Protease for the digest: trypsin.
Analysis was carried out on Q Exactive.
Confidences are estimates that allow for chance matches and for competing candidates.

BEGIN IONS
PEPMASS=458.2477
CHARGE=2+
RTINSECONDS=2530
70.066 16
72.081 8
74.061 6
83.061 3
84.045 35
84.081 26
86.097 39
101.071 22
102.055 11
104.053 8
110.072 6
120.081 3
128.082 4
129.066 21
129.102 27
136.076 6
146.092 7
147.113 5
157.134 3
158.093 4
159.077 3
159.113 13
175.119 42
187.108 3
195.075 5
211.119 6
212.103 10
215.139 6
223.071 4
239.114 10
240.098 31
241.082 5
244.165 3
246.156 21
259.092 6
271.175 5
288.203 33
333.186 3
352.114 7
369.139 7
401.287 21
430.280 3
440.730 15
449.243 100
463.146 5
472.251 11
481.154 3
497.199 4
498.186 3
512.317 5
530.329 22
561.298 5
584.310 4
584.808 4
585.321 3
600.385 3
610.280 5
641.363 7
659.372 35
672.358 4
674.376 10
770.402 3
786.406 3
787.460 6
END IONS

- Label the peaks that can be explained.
  175.119 y1 +R
288.203 y2 +L
401.287 y3 +I
530.329 y4 +E
659.372 y5 +E
158.093 y1-NH3
271.175 y2-NH3
512.317 y4-H2O
641.363 y5-H2O
770.402 y6-NH3
239.114 b2-H2O
240.098 b2-NH3
369.139 b3-NH3
497.199 b4-H2O
498.186 b4-NH3
610.280 b5-H2O
101.071 a1
449.243 parent-H2O^2
241.082 int EE-H2O
259.092 int EE
84.045 imm. E-H2O
86.097 imm. L/I
102.055 imm. E

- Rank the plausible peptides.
  QQEEILR (very high)

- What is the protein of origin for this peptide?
  GRB10-interacting GYF protein 2 (GIGYF2, Q6Y7W6, Homo sapiens), residues 764 to 770; number of other genes with the same peptide: 4.